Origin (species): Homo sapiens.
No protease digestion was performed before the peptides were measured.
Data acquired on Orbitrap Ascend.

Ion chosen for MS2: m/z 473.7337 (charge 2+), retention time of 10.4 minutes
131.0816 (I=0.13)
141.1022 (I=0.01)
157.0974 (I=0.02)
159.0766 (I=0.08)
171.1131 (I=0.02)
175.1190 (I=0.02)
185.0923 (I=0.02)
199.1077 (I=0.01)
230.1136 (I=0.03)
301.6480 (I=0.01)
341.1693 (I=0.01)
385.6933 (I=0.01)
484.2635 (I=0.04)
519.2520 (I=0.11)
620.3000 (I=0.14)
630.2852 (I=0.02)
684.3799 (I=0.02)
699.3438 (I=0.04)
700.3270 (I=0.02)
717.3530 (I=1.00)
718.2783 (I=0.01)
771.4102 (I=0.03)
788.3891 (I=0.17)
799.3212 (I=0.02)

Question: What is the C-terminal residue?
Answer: It is arginine (R).

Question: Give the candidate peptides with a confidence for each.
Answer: SAAPTSQER (0.99)

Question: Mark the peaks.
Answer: 175.12 y1 | 519.25 y4 | 620.30 y5 | 717.35 y6 | 788.39 y7 | 159.08 b2 | 230.11 b3 | 301.65 y5-H2O^2 | 699.34 y6-H2O | 700.33 y6-NH3 | 385.69 y7-H2O^2 | 131.08 a2 | 171.11 int(PT-CO) | 199.11 int(PT)

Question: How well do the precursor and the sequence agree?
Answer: The m/z should be 473.7331 in theory, so the error is +1.3 ppm.